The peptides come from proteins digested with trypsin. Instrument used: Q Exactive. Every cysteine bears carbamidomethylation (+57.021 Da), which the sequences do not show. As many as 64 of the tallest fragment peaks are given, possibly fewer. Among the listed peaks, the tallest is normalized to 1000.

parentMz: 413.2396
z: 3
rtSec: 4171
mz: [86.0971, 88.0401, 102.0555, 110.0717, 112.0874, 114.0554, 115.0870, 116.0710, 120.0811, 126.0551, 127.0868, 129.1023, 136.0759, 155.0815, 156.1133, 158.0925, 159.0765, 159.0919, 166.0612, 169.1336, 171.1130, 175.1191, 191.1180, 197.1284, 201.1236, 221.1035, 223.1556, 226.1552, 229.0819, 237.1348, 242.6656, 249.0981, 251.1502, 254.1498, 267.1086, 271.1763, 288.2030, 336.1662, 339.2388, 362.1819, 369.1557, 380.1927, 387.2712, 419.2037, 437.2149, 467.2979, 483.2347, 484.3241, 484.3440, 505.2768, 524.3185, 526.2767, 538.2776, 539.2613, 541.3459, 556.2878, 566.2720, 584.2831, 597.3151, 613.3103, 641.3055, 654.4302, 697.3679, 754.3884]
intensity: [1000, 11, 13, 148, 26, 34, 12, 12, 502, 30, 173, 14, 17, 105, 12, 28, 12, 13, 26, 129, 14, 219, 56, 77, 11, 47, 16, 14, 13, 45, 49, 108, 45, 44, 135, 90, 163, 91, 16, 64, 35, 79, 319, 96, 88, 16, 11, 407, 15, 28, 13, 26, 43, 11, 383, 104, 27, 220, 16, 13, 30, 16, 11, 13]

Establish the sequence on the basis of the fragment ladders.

The precursor is at m/z 413.2396, its charge is 3+, and its neutral mass is 1236.697 Da.

y ions in order from the C-terminus, measured from water plus a proton (19.018):
y1 175.1191: +156.1013 = R
y2 288.2030: +113.0839 = L/I
y3 387.2712: +99.0682 = V
y4 484.3241: +97.0529 = P
y5 541.3459: +57.0218 = G
y6 654.4302: +113.0843 = L/I
Between the last y ion and the whole peptide (MH+): 583.27 = residues left unassigned

b ions read from the N-terminal end; the starting point is a proton (1.007):
b2 267.1086: +266.1013 = a mass that would fit E + H
b3 380.1927: +113.0841 = L/I
b4 437.2149: +57.0222 = G
b5 584.2831: +147.0682 = F
b6 697.3679: +113.0848 = L/I
b7 754.3884: +57.0205 = G

Partial sequence: [266.1013]LGFLGPVLR. L is written for L/I.

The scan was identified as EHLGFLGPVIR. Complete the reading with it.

266.1013: EH, 266.102 by calculation
Calculated mass 1236.698 Da; observed 1236.697 Da.

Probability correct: 99%
Labelled peaks: [(86.0971, "immonium L/I"), (102.0555, "a(1)"), (110.0717, "immonium H"), (112.0874, "immonium R-17"), (120.0811, "immonium F"), (127.0868, "internal GP-28"), (155.0815, "internal GP"), (158.0925, "y(1)-17"), (169.1336, "internal PV-28"), (171.1130, "internal LG"), (175.1191, "y(1)"), (197.1284, "internal PV"), (223.1556, "internal HL-28"), (242.6656, "y(4)^2"), (249.0981, "b(2)-18"), (251.1502, "internal HL"), (254.1498, "internal GPV"), (267.1086, "b(2)"), (271.1763, "y(5)^2"), (288.2030, "y(2)"), (362.1819, "b(3)-18"), (380.1927, "b(3)"), (387.2712, "y(3)"), (419.2037, "b(4)-18"), (437.2149, "b(4)"), (467.2979, "y(4)-17"), (484.3241, "y(4)"), (524.3185, "y(5)-17"), (541.3459, "y(5)"), (556.2878, "a(5)"), (566.2720, "b(5)-18"), (584.2831, "b(5)"), (654.4302, "y(6)"), (697.3679, "b(6)"), (754.3884, "b(7)")]